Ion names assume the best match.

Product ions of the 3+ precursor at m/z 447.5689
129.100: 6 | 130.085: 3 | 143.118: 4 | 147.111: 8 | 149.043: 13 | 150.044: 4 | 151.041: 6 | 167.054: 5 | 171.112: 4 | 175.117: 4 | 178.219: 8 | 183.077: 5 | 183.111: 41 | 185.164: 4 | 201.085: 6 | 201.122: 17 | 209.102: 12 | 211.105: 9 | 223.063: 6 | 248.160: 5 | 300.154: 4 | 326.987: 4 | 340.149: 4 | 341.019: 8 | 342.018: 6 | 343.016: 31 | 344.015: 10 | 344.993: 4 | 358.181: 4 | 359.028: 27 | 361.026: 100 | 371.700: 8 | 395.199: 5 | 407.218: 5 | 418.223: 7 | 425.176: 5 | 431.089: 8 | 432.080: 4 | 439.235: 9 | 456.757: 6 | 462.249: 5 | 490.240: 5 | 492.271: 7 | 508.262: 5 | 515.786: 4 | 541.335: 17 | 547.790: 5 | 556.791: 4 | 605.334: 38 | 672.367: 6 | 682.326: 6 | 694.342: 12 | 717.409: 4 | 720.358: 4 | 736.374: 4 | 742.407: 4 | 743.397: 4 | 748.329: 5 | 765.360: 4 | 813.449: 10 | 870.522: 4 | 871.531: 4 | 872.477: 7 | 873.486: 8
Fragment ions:
147.11	y1
248.16	y2
395.20	y3
605.33	y5
371.70	y6^2
407.22	y7^2
456.76	y8^2
492.27	y9^2
556.79	y10^2
130.09	y1-17
541.34	y5-64
547.79	y10-18^2
211.11	b2-18
340.15	b3-18
201.12	a2
300.15	internal VEA
358.18	internal PIM[+15.9949]
Best candidate: EVEAVAHPIM[+15.9949]TK (very high, 99%)
Chemical formula: C58H97N15O19S
Calculated monoisotopic mass: 1339.6806 Da
Precursor mass error: +3.2 ppm
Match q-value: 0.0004

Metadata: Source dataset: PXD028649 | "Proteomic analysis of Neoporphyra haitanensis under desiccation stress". Organism: Pyropia haitanensis. Recorded for this sample: material: thalli; treatment: hydrated (control). The protein sample was treated with trypsin for digestion. Note that the data were acquired on Orbitrap Fusion Lumos with HCD fragmentation.